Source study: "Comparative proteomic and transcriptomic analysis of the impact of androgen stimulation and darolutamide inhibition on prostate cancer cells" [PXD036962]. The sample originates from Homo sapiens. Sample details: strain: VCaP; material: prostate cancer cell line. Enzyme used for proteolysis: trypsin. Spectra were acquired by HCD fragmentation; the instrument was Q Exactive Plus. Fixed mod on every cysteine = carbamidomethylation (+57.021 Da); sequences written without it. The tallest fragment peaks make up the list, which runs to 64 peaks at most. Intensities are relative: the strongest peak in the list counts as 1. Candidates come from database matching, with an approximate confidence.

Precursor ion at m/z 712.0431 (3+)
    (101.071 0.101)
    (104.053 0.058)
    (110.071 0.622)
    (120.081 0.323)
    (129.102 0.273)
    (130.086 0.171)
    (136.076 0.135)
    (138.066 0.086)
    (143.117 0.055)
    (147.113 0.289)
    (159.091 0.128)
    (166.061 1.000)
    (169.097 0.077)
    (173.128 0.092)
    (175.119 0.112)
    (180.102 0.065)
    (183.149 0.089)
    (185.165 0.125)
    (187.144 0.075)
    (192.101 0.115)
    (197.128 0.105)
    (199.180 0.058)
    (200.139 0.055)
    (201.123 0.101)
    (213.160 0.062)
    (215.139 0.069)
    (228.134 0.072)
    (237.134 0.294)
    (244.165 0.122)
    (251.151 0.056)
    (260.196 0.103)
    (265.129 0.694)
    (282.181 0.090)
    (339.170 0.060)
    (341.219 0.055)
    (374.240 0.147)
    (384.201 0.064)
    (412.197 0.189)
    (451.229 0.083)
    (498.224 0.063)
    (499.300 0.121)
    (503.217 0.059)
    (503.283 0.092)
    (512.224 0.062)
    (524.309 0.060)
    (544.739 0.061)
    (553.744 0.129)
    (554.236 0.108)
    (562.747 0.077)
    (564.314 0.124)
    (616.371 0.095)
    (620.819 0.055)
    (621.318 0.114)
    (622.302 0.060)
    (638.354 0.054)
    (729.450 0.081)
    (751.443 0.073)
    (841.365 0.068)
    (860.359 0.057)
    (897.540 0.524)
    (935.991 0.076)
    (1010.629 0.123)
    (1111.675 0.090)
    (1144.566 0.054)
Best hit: (fo)-HVFWGSGSHTLPALLENLK
Chance of being right: 85%
PTMs: formylation on the N-terminus
Molecular formula: C99H148N26O27
Precursor error: +3.2 ppm
Bond coverage: 12 of 18
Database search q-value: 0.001
Protein match: Transferrin receptor protein 1 (TFRC, P02786)
Location: 699-717
Organism: Homo sapiens
Fragment assignments: Imm-H 110.071, Imm-F 120.081, y1-H2O 129.102, y1-NH3 130.086, a1 138.066, y1 147.113, Imm-W 159.091, b1 166.061, internal-PA 169.097, internal-TL-CO 187.144, internal-TL-H2O 197.128, internal-NL-CO 200.139, internal-TL 215.139, internal-NL 228.134, a2 237.134, y2 260.196, b2 265.129, internal-LPA 282.181, y3 374.240, a3 384.201, b3 412.197, b9-H2O++ 503.217, y4 503.283, b9++ 512.224, internal-PALLE 524.309, b10-H2O++ 553.744, b10++ 562.747, y5 616.371, internal-PALLEN 638.354, y6 729.450, y8 897.540, y9 1010.629, y10 1111.675